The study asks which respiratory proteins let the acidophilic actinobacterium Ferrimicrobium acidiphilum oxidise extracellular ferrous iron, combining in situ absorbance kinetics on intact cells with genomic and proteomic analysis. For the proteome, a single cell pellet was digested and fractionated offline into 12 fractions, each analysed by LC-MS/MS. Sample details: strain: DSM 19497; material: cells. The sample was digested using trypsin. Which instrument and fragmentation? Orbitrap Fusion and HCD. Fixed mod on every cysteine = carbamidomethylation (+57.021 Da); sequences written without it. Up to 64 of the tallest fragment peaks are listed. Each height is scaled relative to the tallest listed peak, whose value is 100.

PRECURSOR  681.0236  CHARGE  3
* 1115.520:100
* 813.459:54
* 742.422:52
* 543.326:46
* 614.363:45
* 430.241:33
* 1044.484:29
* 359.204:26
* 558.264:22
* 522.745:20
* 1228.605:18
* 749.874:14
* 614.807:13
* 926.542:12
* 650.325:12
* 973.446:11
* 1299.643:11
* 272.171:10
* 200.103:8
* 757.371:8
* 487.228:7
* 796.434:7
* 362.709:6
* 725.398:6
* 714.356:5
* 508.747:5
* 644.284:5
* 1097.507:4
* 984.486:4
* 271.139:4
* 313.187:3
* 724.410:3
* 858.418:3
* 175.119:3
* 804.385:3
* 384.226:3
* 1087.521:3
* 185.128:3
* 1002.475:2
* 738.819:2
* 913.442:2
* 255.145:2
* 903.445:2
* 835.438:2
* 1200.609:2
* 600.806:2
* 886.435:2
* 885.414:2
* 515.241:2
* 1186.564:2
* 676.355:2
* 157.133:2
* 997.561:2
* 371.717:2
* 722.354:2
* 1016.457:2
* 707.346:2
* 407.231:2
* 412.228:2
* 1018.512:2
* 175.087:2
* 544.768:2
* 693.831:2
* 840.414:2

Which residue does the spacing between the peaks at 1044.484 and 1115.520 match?
The gap is 71.036, which matches alanine (A), residue mass 71.037.

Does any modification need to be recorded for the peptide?
No reportable modification.

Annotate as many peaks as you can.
{"1115.520": "b10", "813.459": "y8", "742.422": "y7", "543.326": "y5", "614.363": "y6", "430.241": "y4", "1044.484": "b9", "359.204": "y3", "558.264": "b10++", "522.745": "b9++", "1228.605": "b11", "749.874": "b14++", "614.807": "b11++", "926.542": "y9", "650.325": "b12++", "973.446": "b8", "1299.643": "b12", "272.171": "y2", "200.103": "internal AQ", "757.371": "b6", "487.228": "b8++", "796.434": "y8-NH3", "362.709": "y7-H2O++", "725.398": "y7-NH3", "714.356": "b13++", "644.284": "b5", "1097.507": "b10-H2O", "271.139": "internal AQA", "313.187": "internal IAQ", "724.410": "y7-H2O", "858.418": "b7", "175.119": "y1", "384.226": "internal AIAQ", "1087.521": "a10", "185.128": "internal AI", "255.145": "y2-NH3", "1200.609": "a11", "515.241": "b4", "157.133": "internal AI-CO", "371.717": "y7++", "407.231": "y8++", "412.228": "y4-H2O", "840.414": "b7-H2O"}

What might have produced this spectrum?
MVFHEITDAAIAQALASPR
P(correct): 99%

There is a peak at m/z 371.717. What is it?
The m/z 371.717 peak is y7++, meaning the last 7 residues (QALASPR), charge 2+.

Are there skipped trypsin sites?
It has none.

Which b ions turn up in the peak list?
b4, b5, b6, b7, b8, b9, b10, b11, b12, b13 and b14.

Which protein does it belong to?
DNA topoisomerase 1 (topA, A0A0D8FUM1), residues 121 to 139.